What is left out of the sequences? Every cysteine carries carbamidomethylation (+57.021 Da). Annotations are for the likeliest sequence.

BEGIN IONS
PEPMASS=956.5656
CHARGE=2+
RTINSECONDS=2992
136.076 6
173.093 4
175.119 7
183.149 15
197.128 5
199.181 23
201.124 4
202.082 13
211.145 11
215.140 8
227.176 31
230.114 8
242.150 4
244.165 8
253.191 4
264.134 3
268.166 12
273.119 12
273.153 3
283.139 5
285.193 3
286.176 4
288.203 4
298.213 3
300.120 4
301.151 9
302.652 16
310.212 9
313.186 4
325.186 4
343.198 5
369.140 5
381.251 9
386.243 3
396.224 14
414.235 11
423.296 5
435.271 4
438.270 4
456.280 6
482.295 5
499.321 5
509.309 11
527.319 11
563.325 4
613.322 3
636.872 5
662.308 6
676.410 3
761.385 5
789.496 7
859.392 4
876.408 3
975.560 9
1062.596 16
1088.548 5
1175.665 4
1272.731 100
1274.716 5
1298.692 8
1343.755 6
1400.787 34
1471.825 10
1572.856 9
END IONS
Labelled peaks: 175.12 y1 +R, 288.20 y2 +I, 435.27 y3 +F, 563.33 y4 +Q, 676.41 y5 +L, 789.50 y6 +L, 975.56 y8 +GE, 1062.60 y9 +S, 1175.67 y10 +I, 1272.73 y11 +P, 636.87 y11++, 1343.76 y12 +A, 1400.79 y13 +G, 1471.83 y14 +A, 1572.86 y15 +T, 227.18 b2 +LI, 423.30 b4-H2O, 199.18 a2, 173.09 internal TA, 183.15 internal PI-CO, 197.13 internal IT-H2O, 201.12 internal IS, 211.15 internal PI, 215.14 internal IT, 230.11 internal TAG, 242.15 internal LQ, 268.17 internal ITA-H2O, 286.18 internal ITA, 301.15 internal TAGA, 343.20 internal ITAG
ID: LIITAGAPISGELLQFIR, confident
PTMs: none; Theoretical neutral mass: 1911.1193 Da; Mass error: -1.4 ppm; Protein: long-chain-fatty-acid--CoA ligase (EmuJ_000708900, A0A068Y8I0); Location: 451-468; Taxon: Echinococcus multilocularis; Neutral mass: 1911.117 Da; Residues the ladder does not order: G11-E12
Further peaks fit a co-eluting peptide: LALCTGLAGVPSDSLLPIVIDVGTNNEK (3+, m/z 956.18): 298.21 b3, 662.31 y6, 876.41 y8, 1298.69 y12

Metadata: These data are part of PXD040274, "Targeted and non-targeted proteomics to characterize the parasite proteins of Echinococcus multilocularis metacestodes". Sample from Echinococcus multilocularis. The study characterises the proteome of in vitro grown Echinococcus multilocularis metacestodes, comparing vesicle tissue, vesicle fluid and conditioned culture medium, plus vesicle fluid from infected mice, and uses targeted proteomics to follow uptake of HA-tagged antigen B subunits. Conditions of this sample: material: metacestode vesicle tissue; method: nanoLC C18, Q Exactive, data-dependent label-free. Digest: trypsin. Method used for fragmentation: HCD.